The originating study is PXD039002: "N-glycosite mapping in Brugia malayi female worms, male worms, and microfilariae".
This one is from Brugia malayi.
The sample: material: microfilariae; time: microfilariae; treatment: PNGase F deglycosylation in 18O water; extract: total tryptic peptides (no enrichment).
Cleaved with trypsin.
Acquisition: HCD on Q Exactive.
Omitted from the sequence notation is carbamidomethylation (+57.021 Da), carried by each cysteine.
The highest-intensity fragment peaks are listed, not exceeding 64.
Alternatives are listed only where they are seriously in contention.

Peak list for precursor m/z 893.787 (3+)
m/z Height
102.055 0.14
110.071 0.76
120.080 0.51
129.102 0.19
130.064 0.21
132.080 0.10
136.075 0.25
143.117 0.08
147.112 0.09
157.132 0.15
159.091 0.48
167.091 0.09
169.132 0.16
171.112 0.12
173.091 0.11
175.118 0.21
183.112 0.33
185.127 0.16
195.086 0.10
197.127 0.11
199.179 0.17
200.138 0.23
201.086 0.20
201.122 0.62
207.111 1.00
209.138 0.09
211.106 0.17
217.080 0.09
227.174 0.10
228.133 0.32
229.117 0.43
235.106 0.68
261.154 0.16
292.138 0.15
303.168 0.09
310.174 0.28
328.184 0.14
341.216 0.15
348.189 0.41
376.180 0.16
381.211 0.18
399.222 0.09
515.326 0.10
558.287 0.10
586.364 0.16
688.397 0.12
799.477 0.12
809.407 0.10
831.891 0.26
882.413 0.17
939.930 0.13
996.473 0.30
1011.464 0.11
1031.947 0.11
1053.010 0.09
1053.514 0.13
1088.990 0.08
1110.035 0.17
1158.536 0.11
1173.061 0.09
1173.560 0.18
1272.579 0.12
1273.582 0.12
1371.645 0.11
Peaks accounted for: 175.118 (y1+ +R) | 809.407 (y7+) | 1011.464 (y9+ +SD) | 1158.536 (y10+ +F) | 1272.579 (y11+ +N) | 1371.645 (y12+ +V) | 831.891 (y15++ +PGH) | 882.413 (y16++ +T) | 939.930 (y17++ +D) | 996.473 (y18++ +I) | 1053.010 (y19++ +I) | 1110.035 (y20++ +N) | 235.106 (b2+ +SF) | 348.189 (b3+ +L) | 688.397 (b6+ +LNI) | 558.287 (b5-NH3+) | 207.111 (a2+) | 167.091 (internal-GH-CO) | 173.091 (internal-TA) | 183.112 (internal-VT-H2O) | 195.086 (internal-GH) | 199.179 (internal-LL-CO) | 200.138 (internal-LN-CO) | 201.122 (internal-VT) | 217.080 (internal-DT) | 227.174 (internal-LL) | 228.133 (internal-LN) | 229.117 (internal-ID) | 292.138 (internal-PGH) | 341.216 (internal-LLN) | 102.055 (E immonium) | 110.071 (H immonium) | 120.080 (F immonium) | 136.075 (Y immonium) | 1053.514 (y19++ isotope) | 1273.582 (y11+ isotope)
Possible identities:
#1 SFLLNIIDTPGHVNFSDEVTAAYR 99%
PTMs: none; Backbone bonds with an ion: 14 of 23; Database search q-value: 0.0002; Protein match: BMA-EFTU-2 (bma-eftu-2, A0A1U7F448); Position in protein: 201-224